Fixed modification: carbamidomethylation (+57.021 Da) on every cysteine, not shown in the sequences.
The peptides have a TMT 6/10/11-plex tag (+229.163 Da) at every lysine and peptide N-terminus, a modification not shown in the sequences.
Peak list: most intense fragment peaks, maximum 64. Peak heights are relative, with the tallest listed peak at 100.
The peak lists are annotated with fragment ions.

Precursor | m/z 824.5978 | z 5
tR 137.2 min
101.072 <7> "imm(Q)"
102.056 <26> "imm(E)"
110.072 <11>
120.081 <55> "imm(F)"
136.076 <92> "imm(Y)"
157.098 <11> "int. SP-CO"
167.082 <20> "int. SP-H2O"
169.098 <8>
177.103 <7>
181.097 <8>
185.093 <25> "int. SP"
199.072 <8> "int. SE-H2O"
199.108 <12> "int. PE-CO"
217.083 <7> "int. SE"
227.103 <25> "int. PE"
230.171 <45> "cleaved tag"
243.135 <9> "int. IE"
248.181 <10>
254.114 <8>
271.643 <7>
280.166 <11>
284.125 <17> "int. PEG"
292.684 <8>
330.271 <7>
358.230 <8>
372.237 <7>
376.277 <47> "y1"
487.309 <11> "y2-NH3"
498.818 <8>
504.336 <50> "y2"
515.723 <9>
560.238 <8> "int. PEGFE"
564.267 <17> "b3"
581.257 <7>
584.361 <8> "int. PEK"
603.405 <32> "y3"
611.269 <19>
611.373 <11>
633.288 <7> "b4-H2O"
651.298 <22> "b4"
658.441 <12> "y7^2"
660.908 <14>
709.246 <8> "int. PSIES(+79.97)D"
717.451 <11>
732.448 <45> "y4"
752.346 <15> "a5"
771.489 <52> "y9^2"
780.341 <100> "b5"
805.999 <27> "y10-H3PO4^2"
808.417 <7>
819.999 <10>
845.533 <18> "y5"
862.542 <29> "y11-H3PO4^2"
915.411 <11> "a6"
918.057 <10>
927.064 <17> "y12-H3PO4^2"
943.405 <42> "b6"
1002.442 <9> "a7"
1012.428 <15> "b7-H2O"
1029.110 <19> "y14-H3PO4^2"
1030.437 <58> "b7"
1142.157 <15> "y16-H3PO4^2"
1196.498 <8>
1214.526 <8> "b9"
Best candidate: SSCSEYSPSIES(+79.97)DPEGFEIS(+79.97)PEKIIEVQK
Est. probability: 85%
Could also be: SSCSEYSPS(+79.97)IESDPEGFEIS(+79.97)PEKIIEVQK - 10%
Too few site-determining ions to place the modification firmly.
Formula: C165[13C]12H281N36[15N]3O66P2S; Precursor error: +4.5 ppm; Protein's organism: Mus musculus; Stretches of unproven order: S1-C3, P8-S9, I10-S20, P21-E22, K23-I24

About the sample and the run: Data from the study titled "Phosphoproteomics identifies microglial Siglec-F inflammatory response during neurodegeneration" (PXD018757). Organism(s): Mus musculus. The sample: method: TMT labelled, phosphopeptide enrichment, LC-MS/MS. The peptides come from proteins digested with trypsin. Fragmentation used: HCD.